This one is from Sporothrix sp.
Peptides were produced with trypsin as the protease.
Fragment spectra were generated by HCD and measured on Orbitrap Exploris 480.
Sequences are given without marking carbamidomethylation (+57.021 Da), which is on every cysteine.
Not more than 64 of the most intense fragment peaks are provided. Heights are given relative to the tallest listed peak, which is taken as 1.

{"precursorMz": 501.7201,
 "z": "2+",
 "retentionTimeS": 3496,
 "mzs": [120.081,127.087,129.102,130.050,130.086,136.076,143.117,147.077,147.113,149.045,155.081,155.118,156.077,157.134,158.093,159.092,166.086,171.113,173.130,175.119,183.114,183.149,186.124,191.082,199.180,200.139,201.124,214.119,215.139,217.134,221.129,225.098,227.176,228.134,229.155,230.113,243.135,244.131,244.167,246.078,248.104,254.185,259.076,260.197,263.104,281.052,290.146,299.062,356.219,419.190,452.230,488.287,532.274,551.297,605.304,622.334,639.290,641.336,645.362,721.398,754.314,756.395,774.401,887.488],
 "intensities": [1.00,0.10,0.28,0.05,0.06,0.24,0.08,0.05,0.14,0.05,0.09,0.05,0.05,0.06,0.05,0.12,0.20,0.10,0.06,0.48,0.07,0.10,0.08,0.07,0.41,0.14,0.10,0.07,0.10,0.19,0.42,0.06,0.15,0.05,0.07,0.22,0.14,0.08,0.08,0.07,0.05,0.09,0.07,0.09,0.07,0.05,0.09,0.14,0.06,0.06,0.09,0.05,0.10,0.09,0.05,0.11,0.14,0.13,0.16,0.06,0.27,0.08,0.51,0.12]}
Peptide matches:
1) TFDYWDR (prob. 95%)
Mods: none; Formula: C47H59N11O14; Share of listed intensity explained: 32%; Backbone bonds with an ion: 4 of 6; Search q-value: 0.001; Neutral mass: 1001.426 Da; Residues whose order the peaks leave open: T1-F2, Y4-W5
Peak annotations:
175.119: y1
290.146: y2
639.290: y4
754.314: y5
158.093: y1-NH3
221.129: a2
120.081: immonium F
136.076: immonium Y
159.092: immonium W